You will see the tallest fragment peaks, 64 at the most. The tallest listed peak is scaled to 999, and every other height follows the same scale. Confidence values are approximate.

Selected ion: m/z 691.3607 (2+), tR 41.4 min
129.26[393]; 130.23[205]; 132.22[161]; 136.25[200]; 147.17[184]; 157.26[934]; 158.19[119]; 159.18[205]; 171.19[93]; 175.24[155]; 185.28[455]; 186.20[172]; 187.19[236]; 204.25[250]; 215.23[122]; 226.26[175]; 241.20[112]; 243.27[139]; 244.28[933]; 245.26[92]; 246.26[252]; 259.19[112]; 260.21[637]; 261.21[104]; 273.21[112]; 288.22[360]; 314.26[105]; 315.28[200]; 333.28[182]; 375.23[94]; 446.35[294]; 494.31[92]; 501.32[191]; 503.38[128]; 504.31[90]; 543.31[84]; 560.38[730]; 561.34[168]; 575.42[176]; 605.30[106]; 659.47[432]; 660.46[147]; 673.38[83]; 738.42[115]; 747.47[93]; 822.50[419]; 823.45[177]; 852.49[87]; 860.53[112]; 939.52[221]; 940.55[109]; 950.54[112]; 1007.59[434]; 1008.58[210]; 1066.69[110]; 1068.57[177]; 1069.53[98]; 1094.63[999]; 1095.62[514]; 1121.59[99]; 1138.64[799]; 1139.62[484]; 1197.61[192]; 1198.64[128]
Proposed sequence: DQLHVDLDNKGK
Probability correct: 80%
Also possible: RTQDFVLYDPK, probability 15%
Observed mass: 1380.707 Da
Identified fragments (top candidate):
244.28 b2
1138.64 y10
1139.62 y10 isotope
129.26 y1-H2O
446.35 y4
204.25 y2
187.19 y2-NH3
315.28 y3-NH3
147.17 y1
575.42 b5-H2O
226.26 b2-H2O
314.26 y3-H2O
1121.59 y10-NH3
494.31 b4
543.31 y5-H2O

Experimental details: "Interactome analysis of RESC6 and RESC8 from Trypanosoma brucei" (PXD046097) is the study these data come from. Sample from Trypanosoma brucei. Digestion of the proteins employed trypsin. Instrument: Orbitrap Fusion Lumos, HCD. Fragment m/z values are accurate only to about 0.5.